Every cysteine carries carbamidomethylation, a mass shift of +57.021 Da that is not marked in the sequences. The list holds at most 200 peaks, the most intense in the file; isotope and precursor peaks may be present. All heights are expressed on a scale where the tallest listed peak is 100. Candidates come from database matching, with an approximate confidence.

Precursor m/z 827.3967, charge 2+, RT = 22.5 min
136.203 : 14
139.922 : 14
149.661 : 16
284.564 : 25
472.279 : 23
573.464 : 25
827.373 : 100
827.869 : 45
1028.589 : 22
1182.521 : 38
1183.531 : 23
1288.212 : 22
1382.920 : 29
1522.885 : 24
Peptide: TLKEGVDYEVDEEK
ID confidence: uncertain
Other contenders: none in contention
Measured neutral mass: 1652.779 Da
Interpreted peaks: b_4 at 472.279 | y_10 at 1182.521 | y_10 M+1 at 1183.531

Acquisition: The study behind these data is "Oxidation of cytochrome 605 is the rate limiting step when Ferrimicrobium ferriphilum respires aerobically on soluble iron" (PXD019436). Sample organism: Ferrimicrobium acidiphilum DSM 19497. Conditions of this sample: strain: DSM 19497; material: cells. The protein sample was treated with trypsin for digestion. The instrument in this experiment was Orbitrap Fusion; ions were fragmented by HCD.